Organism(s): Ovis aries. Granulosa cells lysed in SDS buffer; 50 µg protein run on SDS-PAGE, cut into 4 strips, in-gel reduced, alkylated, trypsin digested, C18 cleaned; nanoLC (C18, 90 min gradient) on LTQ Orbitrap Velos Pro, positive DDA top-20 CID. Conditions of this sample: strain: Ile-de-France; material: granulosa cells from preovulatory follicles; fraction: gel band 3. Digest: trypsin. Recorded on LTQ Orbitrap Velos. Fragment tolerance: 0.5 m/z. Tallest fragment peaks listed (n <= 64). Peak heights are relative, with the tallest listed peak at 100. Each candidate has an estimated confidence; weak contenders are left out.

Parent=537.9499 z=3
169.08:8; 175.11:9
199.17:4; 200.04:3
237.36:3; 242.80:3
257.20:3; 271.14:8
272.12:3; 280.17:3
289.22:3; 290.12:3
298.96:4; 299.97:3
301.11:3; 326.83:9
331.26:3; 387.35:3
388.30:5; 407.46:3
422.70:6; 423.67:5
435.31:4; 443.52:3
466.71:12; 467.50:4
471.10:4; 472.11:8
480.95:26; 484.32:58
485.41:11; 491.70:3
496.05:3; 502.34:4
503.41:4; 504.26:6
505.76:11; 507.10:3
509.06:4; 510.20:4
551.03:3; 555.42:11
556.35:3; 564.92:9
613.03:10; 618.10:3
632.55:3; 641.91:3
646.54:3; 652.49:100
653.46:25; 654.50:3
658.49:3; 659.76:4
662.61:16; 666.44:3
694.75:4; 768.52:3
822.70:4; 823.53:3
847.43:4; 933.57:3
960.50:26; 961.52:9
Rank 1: C[+57.0215]KVHNEGLPAPIVR with a sodium ion in place of a proton (+21.982 Da) (unlocalised)
Reliability: 90%
Other candidates: none in contention
Explained peaks:
y6+	652.49
y4+	484.32
b8+	960.50
b8++	480.95
y6+ M+1	653.46
y12++	662.61
y5+	555.42
y4+ M+1	485.41
y11++	613.03
y1+	175.11
y6++	326.83
b8+ M+1	961.52
b10++	564.92
b2-H2O+	271.14
b8-H2O++ or b8-NH3++	472.11
b3+	388.30
y8+	822.70
b7+	847.43
y3+	387.35
y5+ M+1	556.35
b2+	289.22
y8+ M+1	823.53
y2-NH3+	257.20